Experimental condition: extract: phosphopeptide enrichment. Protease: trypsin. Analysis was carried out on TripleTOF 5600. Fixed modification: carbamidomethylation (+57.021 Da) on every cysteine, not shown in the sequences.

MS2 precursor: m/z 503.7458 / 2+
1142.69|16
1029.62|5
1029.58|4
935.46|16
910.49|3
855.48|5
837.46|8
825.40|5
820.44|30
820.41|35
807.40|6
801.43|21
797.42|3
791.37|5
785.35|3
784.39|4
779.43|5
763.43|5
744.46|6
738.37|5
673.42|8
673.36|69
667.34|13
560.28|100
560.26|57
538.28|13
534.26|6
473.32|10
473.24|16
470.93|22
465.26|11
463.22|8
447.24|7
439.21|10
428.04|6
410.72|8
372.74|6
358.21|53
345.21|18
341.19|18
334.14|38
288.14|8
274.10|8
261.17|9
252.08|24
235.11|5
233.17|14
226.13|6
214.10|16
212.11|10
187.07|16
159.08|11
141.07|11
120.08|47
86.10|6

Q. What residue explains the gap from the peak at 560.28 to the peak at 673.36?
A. Gap: 113.08 | Match: leucine or isoleucine (L/I) | Residue mass: 113.08

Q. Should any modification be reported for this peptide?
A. No, none.

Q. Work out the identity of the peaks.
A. 358.21: y3, 473.24: y4, 560.28: y5, 673.36: y6, 820.41: y7, 410.72: y7++, 935.46: y8, 187.07: b2, 334.14: b3, 534.26: b5, 341.19: y3-NH3, 159.08: a2, 212.11: int. PN, 86.10: immonium L/I, 120.08: immonium F

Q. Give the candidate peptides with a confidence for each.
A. ADFLSDPNK, confident

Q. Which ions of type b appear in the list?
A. b2, b3 and b5.